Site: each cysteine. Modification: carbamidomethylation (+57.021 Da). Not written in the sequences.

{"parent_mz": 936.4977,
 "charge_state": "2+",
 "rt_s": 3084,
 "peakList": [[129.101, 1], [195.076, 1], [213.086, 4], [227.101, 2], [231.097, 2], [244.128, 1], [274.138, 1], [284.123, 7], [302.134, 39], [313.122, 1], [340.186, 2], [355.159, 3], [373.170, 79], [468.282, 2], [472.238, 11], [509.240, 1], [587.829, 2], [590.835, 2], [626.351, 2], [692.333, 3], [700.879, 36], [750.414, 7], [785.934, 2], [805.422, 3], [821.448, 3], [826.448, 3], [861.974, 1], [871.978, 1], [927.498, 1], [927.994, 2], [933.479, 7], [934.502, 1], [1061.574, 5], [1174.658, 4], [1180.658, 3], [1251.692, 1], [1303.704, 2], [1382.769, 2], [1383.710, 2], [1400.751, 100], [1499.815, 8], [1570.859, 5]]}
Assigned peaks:
692.333: y(6)+
805.422: y(7)+ +I
933.479: y(8)+ +Q
1061.574: y(9)+ +K
1174.658: y(10)+ +L
587.829: y(10)++
1303.704: y(11)+ +E
1400.751: y(12)+ +P
700.879: y(12)++
1499.815: y(13)+ +V
750.414: y(13)++
1570.859: y(14)+ +A
785.934: y(14)++
821.448: y(15)++ +A
871.978: y(16)++ +T
231.097: b(2)+ +[Acetyl]-ST
302.134: b(3)+ +A
373.170: b(4)+ +A
472.238: b(5)+ +V
1180.658: b(11)+
590.835: b(11)++
826.448: b(15)++
861.974: b(16)++ +A
213.086: b(2)-H2O+
284.123: b(3)-H2O+
355.159: b(4)-H2O+
274.138: a(3)+
927.498: parent-H2O++
227.101: int PE
244.128: int TAA
340.186: int PEL
468.282: int PELK
927.994: parent-H2O++ 13C
Peptide: [Acetyl]-STAAVPELKQISRVEAM
Confidence: 0.99
Elemental formula: C80H138N22O27S | Theoretical neutral mass: 1870.9822 Da | Protein's organism: Homo sapiens | Precursor neutral mass: 1870.981 Da | Order not fixed by the main ion series: S12-E15

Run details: Sampled organism(s): Homo sapiens. Fragmentation: HCD.